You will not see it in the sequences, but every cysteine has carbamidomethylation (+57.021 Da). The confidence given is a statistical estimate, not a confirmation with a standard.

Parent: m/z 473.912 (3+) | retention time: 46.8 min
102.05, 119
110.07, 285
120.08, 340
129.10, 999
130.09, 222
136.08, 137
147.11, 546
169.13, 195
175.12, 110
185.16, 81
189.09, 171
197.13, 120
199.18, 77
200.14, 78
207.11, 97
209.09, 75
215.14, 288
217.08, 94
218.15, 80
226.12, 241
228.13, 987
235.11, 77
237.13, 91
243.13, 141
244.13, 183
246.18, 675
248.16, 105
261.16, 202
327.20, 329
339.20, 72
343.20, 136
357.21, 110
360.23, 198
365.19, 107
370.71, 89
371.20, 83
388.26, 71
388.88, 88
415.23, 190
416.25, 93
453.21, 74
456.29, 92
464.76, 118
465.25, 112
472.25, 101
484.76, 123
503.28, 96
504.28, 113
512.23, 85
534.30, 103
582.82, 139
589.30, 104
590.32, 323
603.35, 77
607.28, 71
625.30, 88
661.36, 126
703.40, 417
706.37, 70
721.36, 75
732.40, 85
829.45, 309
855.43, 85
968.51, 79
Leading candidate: LESFNPAGSVKDR (prob. 0.75) or IESFNPAGSVKDR (prob. 0.25)
The sequence fits with Ile and with Leu.
Observed mass: 1418.714 Da
Identified fragments for the leading candidate: immonium E = 102.05 | immonium F = 120.08 | y1 = 175.12 | a2 = 215.14 | b2 = 243.13 | y8++ = 415.23 | y9++ = 472.25 | y11++ = 589.30 | y6 = 661.36 | y7 = 732.40 | y8 = 829.45
Apparently also in the isolation window: SEVHATTPVLDHVNAATK, charge 4, m/z 473.25; its peaks: y1 = 147.11 | b2 = 217.08 | y2 = 248.16 | b4 = 453.21 | y5 = 504.28 | y6 = 603.35 | y8 = 855.43 | y9 = 968.51

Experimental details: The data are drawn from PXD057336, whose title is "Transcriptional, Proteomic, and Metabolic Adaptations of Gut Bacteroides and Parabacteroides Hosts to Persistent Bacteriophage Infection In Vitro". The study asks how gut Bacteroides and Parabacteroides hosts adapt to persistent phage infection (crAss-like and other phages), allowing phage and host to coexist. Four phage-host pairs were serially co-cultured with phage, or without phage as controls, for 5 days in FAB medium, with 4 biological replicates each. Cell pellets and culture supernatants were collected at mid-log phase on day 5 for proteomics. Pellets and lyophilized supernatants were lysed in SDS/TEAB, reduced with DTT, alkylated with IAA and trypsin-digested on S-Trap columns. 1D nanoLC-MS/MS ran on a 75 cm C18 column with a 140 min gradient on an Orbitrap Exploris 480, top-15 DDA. Proteins were subjected to digestion with trypsin. The instrument was Orbitrap Exploris 480, and the fragmentation method was HCD.